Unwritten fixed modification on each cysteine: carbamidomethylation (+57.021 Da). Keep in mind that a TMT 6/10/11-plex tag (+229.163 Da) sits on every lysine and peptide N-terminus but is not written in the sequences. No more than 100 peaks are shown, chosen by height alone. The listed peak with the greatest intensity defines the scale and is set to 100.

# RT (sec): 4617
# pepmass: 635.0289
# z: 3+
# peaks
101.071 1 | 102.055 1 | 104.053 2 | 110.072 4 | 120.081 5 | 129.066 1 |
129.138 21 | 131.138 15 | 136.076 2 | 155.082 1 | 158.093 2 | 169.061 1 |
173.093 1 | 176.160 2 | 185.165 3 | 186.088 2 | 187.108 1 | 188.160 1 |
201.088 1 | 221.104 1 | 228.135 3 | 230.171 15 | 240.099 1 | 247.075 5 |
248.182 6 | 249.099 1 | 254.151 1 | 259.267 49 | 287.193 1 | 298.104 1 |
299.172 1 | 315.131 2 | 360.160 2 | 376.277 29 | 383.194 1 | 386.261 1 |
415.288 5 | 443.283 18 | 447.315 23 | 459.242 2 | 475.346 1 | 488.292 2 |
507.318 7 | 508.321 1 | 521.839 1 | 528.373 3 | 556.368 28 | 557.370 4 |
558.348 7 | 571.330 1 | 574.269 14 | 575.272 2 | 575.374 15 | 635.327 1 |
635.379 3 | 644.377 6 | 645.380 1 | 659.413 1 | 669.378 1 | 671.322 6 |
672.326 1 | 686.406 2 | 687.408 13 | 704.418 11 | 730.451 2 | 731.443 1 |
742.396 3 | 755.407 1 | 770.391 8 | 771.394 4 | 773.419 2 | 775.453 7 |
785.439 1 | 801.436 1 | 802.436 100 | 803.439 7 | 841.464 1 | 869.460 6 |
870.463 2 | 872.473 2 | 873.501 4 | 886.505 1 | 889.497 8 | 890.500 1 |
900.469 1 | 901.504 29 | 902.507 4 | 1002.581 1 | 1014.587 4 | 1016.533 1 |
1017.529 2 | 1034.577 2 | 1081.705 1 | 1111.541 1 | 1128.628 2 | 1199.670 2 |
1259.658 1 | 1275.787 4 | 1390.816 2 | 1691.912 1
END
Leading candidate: GGVIMDVINAEQAK, 99%
Mods: only the fixed ones
Error: -0.1 ppm
Intensity explained: 69%
Bonds covered: 12 of 13
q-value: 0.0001
From protein: Pyridoxal 5'-phosphate synthase subunit PdxS (pdxS, P37527)
Protein's organism: Bacillus subtilis
Residues whose order the peaks leave open: G2-V3
Fragment ions:
376.277: y1
447.315: y2
575.374: y3
704.418: y4
775.453: y5
889.497: y6
1002.581: y7
287.193: b1
443.283: b3
556.368: b4
687.408: b5
802.436: b6
901.504: b7
1014.587: b8
1128.628: b9
1199.670: b10
558.348: y3-NH3
686.406: y4-H2O
872.473: y6-NH3
415.288: a3
528.373: a4
659.413: a5
158.093: int NA-CO
173.093: int AE-CO
186.088: int NA
201.088: int AE
228.135: int IN
247.075: int MD
299.172: int INA
315.131: int NAE
360.160: int IMD
101.071: imm. Q
102.055: imm. E
104.053: imm. M
230.171: intact tag
129.138: tag reporter
131.138: tag reporter
557.370: b4 M+1
803.439: b6 M+1
890.500: y6 M+1
902.507: b7 M+1

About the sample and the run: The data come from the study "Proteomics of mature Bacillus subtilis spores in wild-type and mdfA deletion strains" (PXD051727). Sampled organism(s): Bacillus subtilis PY79. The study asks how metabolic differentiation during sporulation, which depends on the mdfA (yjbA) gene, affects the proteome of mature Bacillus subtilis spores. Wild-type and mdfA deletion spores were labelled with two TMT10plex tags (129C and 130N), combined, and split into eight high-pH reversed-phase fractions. Conditions of this sample: strain: PY79; material: mature spores; extract: high pH reversed-phase peptide fraction; fraction: 4. Proteins were digested with trypsin. Tandem mass spectra were obtained on Orbitrap Fusion.